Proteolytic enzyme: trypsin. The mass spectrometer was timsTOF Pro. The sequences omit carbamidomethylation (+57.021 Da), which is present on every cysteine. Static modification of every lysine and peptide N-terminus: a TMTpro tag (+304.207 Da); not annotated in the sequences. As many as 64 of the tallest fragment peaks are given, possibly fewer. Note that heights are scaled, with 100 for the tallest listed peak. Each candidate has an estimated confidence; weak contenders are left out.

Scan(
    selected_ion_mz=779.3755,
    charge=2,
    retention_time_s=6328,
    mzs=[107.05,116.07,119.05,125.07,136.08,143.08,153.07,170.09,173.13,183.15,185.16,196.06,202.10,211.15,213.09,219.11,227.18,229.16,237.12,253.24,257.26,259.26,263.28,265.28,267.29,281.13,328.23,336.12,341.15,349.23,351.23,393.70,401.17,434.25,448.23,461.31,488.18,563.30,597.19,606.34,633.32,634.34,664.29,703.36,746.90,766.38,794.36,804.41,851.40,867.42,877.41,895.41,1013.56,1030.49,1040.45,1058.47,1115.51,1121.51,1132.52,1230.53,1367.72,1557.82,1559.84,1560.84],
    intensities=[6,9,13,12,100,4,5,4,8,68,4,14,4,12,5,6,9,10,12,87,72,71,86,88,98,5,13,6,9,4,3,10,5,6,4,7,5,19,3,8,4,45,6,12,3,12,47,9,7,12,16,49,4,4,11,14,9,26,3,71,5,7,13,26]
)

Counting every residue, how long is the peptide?
Length: 11 residues.

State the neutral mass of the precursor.
1556.736 Da, from (m/z − 1.00728) × 2.

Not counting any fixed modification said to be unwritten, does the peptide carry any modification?
None to report.

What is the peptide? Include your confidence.
- EEACTYGDPIV (firm)

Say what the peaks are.
136.08 -> imm Y | 1230.53 -> b8 | 895.41 -> b5 | 794.36 -> b4 | 634.34 -> b3 | 563.30 -> b2 | 877.41 -> b5-H2O | 1058.47 -> b6 | 328.23 -> y3 | 867.42 -> a5 | 766.38 -> a4 | 1115.51 -> b7 | 606.34 -> a3 | 434.25 -> b1

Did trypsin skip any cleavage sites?
No, none.

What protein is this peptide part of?
Cathepsin Z (ctsz, Q9EPP7), residues 296 to 306.

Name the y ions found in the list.
y3.